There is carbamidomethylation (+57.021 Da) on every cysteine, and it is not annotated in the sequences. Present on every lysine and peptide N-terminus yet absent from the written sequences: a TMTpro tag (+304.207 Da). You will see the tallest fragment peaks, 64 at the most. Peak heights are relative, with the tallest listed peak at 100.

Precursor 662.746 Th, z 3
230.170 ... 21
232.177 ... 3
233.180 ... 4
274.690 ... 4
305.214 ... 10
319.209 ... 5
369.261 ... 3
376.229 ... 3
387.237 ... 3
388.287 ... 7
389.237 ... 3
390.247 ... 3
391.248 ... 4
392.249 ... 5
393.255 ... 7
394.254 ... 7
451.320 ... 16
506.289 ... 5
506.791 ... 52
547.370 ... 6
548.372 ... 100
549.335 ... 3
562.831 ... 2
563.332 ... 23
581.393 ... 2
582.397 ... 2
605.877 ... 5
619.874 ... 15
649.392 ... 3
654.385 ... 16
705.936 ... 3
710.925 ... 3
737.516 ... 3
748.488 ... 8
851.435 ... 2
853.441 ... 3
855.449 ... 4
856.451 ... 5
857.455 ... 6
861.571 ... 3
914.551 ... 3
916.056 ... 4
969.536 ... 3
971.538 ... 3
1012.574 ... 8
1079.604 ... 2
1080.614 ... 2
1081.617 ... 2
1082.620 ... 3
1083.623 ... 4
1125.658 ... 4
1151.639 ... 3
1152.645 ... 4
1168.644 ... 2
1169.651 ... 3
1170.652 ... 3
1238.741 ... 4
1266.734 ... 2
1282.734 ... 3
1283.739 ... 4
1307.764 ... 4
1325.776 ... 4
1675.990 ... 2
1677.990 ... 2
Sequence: KCDLISIPK
Reliability: firm
Could also be: nothing close
Theoretical neutral mass: 1985.2165 Da | Share of listed intensity explained: 61% | Protein: Coronin-1C (CORO1C, Q9ULV4) | Protein positions: 419-427 | Species: Homo sapiens | Measured neutral mass: 1985.216 Da
Interpreted peaks: 548.372 (y2); 506.791 (b3^2); 563.332 (b4^2); 451.320 (y1); 654.385 (b6-H2O^2); 619.874 (b5^2); 305.214 (intact tag); 748.488 (y4); 1012.574 (b3); 274.690 (y2^2); 1125.658 (b4); 1238.741 (b5); 1307.764 (b6-H2O); 1325.776 (b6); 710.925 (b7-H2O^2); 737.516 (b1); 369.261 (b1^2); 861.571 (y5)

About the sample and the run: Origin (species): Homo sapiens. enzyme=trypsin. Fragmentation was carried out by HCD, with Q Exactive as the instrument.